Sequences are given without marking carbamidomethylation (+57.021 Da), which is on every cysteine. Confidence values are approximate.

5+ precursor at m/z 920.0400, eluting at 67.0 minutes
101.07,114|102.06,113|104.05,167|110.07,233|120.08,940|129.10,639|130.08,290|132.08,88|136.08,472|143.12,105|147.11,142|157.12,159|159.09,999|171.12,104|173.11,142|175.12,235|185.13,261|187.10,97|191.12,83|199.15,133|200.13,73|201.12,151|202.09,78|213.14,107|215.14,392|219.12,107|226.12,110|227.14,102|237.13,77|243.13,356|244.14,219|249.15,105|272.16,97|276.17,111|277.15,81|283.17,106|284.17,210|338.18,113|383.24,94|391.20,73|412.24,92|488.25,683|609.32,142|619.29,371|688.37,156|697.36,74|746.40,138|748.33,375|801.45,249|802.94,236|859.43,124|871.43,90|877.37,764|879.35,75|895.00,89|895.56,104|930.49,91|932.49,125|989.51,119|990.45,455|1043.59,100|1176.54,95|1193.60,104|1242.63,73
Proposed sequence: LEPGKEYLIMGLDGATYDLEGHPQYLLDSNSWIEEMPSER (confidence 0.90)
Calculated monoisotopic mass: 4595.1512 Da | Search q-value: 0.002 | Neutral mass: 4595.164 Da | Residues the ladder does not order: L1-E2, P3-L8, M10-S31, S38-E39
Assignments: 102.06 imm(E); 104.05 imm(M); 110.07 imm(H); 136.08 imm(Y); 159.09 imm(W); 175.12 y1; 215.14 a2; 226.12 PQ internal; 243.13 b2; 277.15 YL internal; 391.20 y3; 488.25 y4; 619.29 y5; 688.37 PGKEYL internal; 748.33 y6; 877.37 y7; 930.49 b8; 990.45 y8; 1043.59 b9; 1176.54 y9

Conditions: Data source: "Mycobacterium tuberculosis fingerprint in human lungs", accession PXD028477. The study covers Homo sapiens and Mycobacterium tuberculosis H37Rv. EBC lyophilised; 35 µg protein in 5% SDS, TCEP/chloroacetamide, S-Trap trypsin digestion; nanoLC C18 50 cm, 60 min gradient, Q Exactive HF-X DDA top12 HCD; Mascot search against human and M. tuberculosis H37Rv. Enzyme used for proteolysis: trypsin. Measurements were performed with Q Exactive HF-X as the instrument.